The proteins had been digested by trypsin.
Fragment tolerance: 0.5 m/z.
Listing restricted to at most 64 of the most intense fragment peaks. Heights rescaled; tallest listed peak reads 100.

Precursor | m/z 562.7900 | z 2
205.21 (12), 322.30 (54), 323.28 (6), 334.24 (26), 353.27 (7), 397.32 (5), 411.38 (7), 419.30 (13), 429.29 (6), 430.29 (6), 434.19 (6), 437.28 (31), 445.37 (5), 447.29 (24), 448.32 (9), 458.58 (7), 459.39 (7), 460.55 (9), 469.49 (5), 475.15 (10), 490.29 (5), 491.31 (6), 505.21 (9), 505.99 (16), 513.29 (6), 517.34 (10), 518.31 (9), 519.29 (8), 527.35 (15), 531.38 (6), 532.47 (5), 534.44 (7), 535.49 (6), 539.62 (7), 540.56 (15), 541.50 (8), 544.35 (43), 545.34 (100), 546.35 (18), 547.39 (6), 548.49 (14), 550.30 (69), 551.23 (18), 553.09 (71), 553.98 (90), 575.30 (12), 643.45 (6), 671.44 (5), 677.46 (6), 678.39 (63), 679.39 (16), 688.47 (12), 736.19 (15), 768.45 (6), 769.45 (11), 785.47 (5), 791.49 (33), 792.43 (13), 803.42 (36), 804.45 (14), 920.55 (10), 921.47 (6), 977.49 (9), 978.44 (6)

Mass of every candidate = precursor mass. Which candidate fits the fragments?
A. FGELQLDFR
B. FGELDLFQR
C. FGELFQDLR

It is A, FGELQLDFR. Matched b and y ions: 14 for A, 8 for B and 9 for C.

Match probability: 0.99
Annotated peaks:
precursor-H2O(2+) 553.98
y4 550.30
y5 678.39
y2 322.30
b7 803.42
y6 791.49
y3 437.28
b3 334.24
b4 447.29
y4+i 551.23
y5+i 679.39
b7+i 804.45
y6+i 792.43
y3-H2O or a4 419.30
b6 688.47
b5 575.30
b2 205.21
y7 920.55
y8 977.49
b4+i 448.32
b4-NH3 430.29
y7+i 921.47
b4-H2O 429.29
y8+i 978.44
b7-H2O 785.47
b6-NH3 671.44